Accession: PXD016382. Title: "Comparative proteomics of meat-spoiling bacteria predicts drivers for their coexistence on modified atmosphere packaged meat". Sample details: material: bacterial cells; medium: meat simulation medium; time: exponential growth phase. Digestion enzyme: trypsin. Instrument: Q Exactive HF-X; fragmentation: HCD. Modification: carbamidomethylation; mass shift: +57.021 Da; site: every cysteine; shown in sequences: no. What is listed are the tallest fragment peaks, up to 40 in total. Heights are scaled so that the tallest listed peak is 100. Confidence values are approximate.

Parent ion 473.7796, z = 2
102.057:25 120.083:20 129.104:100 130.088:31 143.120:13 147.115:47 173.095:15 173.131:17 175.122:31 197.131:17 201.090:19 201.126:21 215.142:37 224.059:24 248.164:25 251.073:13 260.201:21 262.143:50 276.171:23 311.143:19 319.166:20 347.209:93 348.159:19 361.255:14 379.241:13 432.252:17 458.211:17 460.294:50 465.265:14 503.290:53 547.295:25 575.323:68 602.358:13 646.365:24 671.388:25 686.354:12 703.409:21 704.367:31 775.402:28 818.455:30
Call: KFYFITK
How sure: 0.80
Could also be: another sequence or form, 0.20
Observed mass: 945.545 Da
Peak identities:
m/z 120.083: F immonium
m/z 129.104: y1-H2O
m/z 130.088: y1-NH3
m/z 147.115: y1
m/z 248.164: y2
m/z 276.171: b2
m/z 361.255: y3
m/z 465.265: precursor-NH3++
m/z 671.388: y5
m/z 818.455: y6
Probably mixed in: ELTVALGDK [z=2] - y2 262.143, y3 319.166, y4 432.252, y5 503.290, y6 602.358, y7 703.409